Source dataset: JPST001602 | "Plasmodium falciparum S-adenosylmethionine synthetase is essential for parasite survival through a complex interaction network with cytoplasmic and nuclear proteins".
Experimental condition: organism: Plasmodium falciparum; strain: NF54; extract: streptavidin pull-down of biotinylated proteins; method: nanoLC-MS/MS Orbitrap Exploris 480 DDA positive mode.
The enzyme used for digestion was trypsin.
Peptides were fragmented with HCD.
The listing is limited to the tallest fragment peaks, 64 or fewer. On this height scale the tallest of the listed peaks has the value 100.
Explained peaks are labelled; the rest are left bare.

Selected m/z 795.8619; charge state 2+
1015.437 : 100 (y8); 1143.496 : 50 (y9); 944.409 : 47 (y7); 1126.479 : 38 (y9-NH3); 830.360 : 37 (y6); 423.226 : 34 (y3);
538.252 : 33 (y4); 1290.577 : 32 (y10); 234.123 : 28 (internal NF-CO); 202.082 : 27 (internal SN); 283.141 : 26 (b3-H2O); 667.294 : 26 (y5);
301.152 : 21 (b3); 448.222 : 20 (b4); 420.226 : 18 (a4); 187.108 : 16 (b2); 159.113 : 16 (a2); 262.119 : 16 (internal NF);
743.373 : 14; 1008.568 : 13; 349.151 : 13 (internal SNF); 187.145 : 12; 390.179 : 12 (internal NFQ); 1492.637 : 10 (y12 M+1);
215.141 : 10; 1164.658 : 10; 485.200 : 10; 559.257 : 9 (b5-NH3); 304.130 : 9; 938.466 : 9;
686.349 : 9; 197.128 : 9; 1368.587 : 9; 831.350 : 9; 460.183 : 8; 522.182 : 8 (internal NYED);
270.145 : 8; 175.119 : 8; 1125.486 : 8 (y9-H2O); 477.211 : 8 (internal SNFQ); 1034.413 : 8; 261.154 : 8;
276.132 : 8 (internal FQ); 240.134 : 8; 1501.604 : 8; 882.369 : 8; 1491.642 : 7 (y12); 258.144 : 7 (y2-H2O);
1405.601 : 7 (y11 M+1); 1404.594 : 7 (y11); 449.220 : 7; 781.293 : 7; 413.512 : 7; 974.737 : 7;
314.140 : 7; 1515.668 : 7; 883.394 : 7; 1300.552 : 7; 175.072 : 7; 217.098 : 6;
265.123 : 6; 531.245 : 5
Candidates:
#1 VSNFQANYEDFEK - 99%
Modifications: none | Formula: C71H99N17O25 | Monoisotopic mass: 1589.6998 Da | Mass error: +5.9 ppm | Precursor neutral mass: 1589.709 Da